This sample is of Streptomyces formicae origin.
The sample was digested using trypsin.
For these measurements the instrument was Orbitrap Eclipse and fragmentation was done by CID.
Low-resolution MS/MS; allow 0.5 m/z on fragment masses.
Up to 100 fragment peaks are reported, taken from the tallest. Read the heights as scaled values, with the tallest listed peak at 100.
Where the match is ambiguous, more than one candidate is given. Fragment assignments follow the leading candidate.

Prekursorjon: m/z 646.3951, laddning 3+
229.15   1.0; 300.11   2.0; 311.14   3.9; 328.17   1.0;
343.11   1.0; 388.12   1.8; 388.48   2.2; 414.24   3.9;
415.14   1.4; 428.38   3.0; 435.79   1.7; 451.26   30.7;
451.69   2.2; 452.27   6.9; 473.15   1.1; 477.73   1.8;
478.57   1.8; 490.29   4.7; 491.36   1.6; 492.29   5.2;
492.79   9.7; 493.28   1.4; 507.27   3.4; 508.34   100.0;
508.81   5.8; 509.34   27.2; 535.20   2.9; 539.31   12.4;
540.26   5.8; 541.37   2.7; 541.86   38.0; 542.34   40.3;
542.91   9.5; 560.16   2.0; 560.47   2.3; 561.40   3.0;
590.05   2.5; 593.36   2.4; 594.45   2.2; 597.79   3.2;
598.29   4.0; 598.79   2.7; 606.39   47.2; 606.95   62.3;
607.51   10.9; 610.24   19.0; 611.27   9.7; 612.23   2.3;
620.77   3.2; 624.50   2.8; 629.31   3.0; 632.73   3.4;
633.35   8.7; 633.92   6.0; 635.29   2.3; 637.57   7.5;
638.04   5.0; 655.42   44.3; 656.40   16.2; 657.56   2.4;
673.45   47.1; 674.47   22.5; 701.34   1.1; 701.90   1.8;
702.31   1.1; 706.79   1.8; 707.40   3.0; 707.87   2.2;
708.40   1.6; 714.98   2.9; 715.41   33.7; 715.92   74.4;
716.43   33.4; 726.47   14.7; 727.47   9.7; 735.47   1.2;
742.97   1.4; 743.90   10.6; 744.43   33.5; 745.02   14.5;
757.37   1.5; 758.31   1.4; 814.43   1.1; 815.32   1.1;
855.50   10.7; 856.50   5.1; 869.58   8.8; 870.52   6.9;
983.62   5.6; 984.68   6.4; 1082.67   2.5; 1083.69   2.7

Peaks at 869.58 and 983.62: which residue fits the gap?
A difference of 114.04 is observed; it matches asparagine (N), residue mass 114.04.

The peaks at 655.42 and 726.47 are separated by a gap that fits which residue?
Peak-to-peak difference 71.05; matches alanine (A), residue mass 71.04.

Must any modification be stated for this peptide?
Yes - a TMTpro tag on the N-terminus and a TMTpro tag on K13.

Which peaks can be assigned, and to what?
y1 at 451.26; y2 at 508.34; y3 at 655.42; y4 at 726.47; y5 at 855.50; b3 at 560.47; b4 at 673.45; b6 at 869.58; b7 at 983.62; b7++ at 492.79; b8 at 1082.67; b8++ at 541.86; b9++ at 606.39; b11++ at 715.92; b12++ at 743.90; y2-H2O at 490.29; y9++ or b10-H2O++ at 633.35; y2-H2O M+1 at 491.36; y3 M+1 at 656.40; b4 M+1 at 674.47; y5 M+1 at 856.50

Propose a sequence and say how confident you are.
[TMTpro]-AALLPVNVEAFGK[TMTpro]
ID confidence: 99%